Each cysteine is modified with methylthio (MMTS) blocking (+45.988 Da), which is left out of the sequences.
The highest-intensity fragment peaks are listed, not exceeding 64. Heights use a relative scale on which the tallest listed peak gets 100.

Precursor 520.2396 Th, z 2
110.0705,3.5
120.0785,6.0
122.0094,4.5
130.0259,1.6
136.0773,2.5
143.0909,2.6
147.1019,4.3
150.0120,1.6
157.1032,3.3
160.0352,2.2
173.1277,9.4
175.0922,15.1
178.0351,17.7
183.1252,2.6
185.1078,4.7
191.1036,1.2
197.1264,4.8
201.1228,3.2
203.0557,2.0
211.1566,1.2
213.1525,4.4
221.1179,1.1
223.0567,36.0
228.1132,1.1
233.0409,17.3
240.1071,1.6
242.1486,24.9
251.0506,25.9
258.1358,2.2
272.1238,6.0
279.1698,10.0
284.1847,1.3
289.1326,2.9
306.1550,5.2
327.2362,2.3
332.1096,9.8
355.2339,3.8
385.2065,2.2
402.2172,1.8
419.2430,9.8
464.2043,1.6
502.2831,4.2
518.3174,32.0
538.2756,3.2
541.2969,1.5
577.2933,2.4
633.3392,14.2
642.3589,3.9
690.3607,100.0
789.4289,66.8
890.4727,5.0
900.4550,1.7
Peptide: CTVGDVLMR
Confidence: 0.99
Also possible: none in contention
Modified residues: only the fixed ones; Chemical formula: C41H74N12O13S3; Mass error: -1.3 ppm; Share of listed intensity explained: 70%; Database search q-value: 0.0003; Measured neutral mass: 1038.465 Da
Fragment ions:
122.0094 a1
173.1277 int(TV-CO)
201.1228 int(TV)
223.0567 a2
233.0409 b2-H2O
251.0506 b2
272.1238 int(VGD)
289.1326 y2-NH3
306.1550 y2
332.1096 b3-H2O
385.2065 int(GDVL)
402.2172 y3-NH3
419.2430 y3
518.3174 y4
633.3392 y5
690.3607 y6
789.4289 y7
890.4727 y8

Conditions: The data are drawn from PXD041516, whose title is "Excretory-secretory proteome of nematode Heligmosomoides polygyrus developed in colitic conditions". In terms of species, the sample is from Heligmosomoides polygyrus bakeri. Recorded for this sample: material: excretory-secretory products; time: L4 stage (6 days post infection). Proteins were digested with trypsin. Recorded on LTQ Orbitrap Elite.